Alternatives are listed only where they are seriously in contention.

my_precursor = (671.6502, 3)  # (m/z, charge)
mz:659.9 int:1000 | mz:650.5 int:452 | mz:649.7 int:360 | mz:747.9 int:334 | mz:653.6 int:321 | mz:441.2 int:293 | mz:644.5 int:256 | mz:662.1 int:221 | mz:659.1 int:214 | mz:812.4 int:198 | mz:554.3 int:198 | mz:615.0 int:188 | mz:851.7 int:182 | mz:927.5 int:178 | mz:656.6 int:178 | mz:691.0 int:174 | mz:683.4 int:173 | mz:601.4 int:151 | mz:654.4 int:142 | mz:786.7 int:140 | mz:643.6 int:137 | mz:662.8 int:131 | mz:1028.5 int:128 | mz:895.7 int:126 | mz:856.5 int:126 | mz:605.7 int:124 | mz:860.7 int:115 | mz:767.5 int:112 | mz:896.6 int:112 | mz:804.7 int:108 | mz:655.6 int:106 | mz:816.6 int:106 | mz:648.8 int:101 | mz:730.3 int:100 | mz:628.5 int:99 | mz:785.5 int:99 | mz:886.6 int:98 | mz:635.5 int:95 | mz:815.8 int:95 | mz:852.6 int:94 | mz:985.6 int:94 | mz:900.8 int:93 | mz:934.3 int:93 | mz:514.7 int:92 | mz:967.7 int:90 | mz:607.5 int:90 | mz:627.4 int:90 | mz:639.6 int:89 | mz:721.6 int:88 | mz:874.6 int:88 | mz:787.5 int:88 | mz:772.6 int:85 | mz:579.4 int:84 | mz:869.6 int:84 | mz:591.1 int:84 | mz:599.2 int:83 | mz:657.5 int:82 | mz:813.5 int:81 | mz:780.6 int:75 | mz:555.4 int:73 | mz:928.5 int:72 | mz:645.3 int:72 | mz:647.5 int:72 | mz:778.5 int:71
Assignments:
- y3, 441.2
- y8(2+), 514.7
- y4, 554.3
- y4 isotope, 555.4
- y9(2+), 579.4
- b11(2+), 601.4
- y10(2+), 615.0
- y5, 683.4
- b7-H2O, 767.5
- y13(2+), 772.6
- b7, 785.5
- y6, 812.4
- y6 isotope, 813.5
- b8, 856.5
- b15(2+), 860.7
- y7, 927.5
- y7 isotope, 928.5
- b9, 985.6
- y8, 1028.5
Rank 1: EKLVESVAETDEELM[Oxidation]M[Oxidation]K [99%]
PTMs: oxidation on M15 and oxidation on M16 | Formula: C83H141N19O34S2 | Calculated monoisotopic mass: 2011.9330 Da | Share of listed intensity explained: 27% | Protein's organism: Clostridioides difficile

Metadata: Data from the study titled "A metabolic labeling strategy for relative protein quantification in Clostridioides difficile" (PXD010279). The sample was prepared from Clostridioides difficile 630. Enzymatic digestion was performed using trypsin. Instrument: LTQ Orbitrap Velos, CID. The fragment scans are low resolution (about ±0.5 m/z).